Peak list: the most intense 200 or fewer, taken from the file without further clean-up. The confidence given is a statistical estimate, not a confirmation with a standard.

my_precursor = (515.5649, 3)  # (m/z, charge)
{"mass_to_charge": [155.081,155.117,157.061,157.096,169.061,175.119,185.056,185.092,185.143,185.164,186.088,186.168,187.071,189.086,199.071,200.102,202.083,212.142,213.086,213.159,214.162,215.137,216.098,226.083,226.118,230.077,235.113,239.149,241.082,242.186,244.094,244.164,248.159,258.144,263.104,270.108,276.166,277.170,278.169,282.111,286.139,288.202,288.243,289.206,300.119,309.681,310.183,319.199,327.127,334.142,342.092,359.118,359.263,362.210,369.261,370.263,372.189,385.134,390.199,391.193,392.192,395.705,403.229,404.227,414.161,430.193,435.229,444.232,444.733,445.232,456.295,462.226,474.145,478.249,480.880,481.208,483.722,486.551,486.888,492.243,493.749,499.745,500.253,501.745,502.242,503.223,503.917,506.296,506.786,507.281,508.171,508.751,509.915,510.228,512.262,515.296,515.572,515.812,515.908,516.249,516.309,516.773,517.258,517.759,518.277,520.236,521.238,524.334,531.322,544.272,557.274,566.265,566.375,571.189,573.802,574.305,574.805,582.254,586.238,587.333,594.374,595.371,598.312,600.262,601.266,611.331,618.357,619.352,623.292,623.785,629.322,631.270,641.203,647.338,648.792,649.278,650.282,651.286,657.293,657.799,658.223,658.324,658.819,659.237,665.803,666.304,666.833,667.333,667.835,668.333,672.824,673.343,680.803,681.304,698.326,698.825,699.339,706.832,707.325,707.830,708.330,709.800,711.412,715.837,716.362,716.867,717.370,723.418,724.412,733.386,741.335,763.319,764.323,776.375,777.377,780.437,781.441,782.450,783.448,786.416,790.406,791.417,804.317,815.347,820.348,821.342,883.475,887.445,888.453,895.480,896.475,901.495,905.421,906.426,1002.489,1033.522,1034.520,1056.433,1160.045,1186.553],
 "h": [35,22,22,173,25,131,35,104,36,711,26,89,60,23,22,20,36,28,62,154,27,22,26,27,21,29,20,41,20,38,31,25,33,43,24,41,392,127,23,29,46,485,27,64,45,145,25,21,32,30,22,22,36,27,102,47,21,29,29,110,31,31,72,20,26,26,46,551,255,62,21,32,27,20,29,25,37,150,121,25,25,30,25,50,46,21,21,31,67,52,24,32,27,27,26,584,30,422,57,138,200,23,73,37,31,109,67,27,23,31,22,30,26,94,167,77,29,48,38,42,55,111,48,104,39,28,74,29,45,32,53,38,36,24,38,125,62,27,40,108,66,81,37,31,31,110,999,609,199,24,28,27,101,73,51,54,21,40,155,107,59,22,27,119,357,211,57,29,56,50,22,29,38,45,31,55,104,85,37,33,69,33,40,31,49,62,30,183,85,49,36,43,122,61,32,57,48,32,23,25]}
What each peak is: 157.10 [a2] | 175.12 [y1] | 185.09 [b2] | 270.11 [int DPG] | 282.11 [b3-H2O] | 288.20 [y2] | 289.21 [y2 isotope] | 300.12 [b3] | 309.68 [y5 2+] | 310.18 [y5 2+ isotope] | 327.13 [int PDN] | 359.12 [int DNE] | 385.13 [int DPGD] | 395.71 [y7 2+] | 403.23 [y3] | 414.16 [b4] | 435.23 [y8-H2O 2+] | 444.23 [y8 2+] | 444.73 [y8 2+ isotope] | 445.23 [y8 2+ 2nd isotope] | 474.15 [int DNED] | 486.55 [y13 3+] | 486.89 [y13 3+ isotope] | 501.75 [y9 2+] | 502.24 [y9 2+ isotope] | 531.32 [y4] | 566.27 [y10 2+] | 600.26 [int PGDSKD] | 601.27 [int PGDSKD isotope] | 618.36 [y5] | 623.29 [y11 2+] | 641.20 [b6-NH3] | 658.22 [b6] | 680.80 [y12 2+] | 681.30 [y12 2+ isotope] | 716.36 [y6-NH3] | 717.37 [y6-NH3 isotope] | 733.39 [y6] | 790.41 [y7] | 887.45 [y8] | 888.45 [y8 isotope] | 1002.49 [y9]
Peptide call: SPDNEDPGDSKDIR (prob. 0.99)
Modifications: none | Calculated mass: 1543.6750 Da | From protein: Golgi phosphoprotein 3-like (Golph3l, G3H2X3) | Neutral mass: 1543.673 Da | Residues whose order the peaks leave open: none
Probable co-eluting peptide: IVRPGAEGNEEDTR, 3+, precursor 514.92. Ions: 213.16 [b2] | 276.17 [y2] | 369.26 [b3] | 391.19 [y3] | 520.24 [y4] | 594.37 [b6] | 649.28 [y5] | 723.42 [b7] | 763.32 [y6] | 780.44 [b8]

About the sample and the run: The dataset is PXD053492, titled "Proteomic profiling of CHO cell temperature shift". organism=Cricetulus griseus. Sample details: strain: CHO-K1 (monoclonal antibody producing); material: cells; medium: SFM-II; treatment: temperature shift to 31 °C. Digest: trypsin. For these measurements the instrument was Orbitrap Eclipse and fragmentation was done by HCD.